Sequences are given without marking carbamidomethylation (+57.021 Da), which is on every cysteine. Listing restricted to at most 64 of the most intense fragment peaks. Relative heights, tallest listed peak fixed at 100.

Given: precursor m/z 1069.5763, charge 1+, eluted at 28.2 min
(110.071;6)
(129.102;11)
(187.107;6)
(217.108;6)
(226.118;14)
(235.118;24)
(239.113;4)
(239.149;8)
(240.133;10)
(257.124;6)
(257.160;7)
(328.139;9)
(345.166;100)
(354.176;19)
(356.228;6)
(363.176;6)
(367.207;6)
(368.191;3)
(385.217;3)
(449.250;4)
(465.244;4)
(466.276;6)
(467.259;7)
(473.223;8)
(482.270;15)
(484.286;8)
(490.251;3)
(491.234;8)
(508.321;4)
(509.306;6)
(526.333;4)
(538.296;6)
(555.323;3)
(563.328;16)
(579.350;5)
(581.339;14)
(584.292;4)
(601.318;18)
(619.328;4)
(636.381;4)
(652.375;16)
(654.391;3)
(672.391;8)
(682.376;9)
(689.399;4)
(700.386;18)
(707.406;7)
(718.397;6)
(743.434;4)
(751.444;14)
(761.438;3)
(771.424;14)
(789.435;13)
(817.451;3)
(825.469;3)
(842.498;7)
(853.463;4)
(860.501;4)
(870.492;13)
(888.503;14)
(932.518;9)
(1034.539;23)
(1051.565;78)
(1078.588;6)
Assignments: 579.350 (y5); 707.406 (y6); 932.518 (y8); 235.118 (b2); 363.176 (b3); 491.234 (b4); 619.328 (b5); 718.397 (b6); 789.435 (b7); 888.503 (b8); 473.223 (b4-H2O); 601.318 (b5-H2O); 700.386 (b6-H2O); 771.424 (b7-H2O); 870.492 (b8-H2O); 761.438 (a7); 860.501 (a8); 1051.565 (precursor-H2O); 354.176 (PQQ internal); 356.228 (QKV internal); 385.217 (QQK internal); 482.270 (PQQK internal); 484.286 (QQKV internal); 581.339 (PQQKV internal); 652.375 (PQQKVA internal); 110.071 (imm H)
Matches: {"HPQQKVAVY": "99%"}
Modifications: none
Explained intensity: 49%
Bond coverage: 8 of 8
Protein: Tumor necrosis factor receptor type 1-associated DEATH domain protein (TRADD, Q15628)
Location: 34-42

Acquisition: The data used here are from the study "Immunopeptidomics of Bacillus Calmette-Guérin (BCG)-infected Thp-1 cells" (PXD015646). Conditions of this sample: organism: Homo sapiens infected with Mycobacterium bovis BCG; strain: THP-1; material: macrophage-like cells (PMA-differentiated); treatment: infection with BCG-GFP; extract: HLA class I-bound peptides (W6/32 immunoprecipitation); fraction: pooled odd HPLC fractions. No digest: the peptides were measured without adding a protease. Spectra were acquired on Orbitrap Fusion Lumos.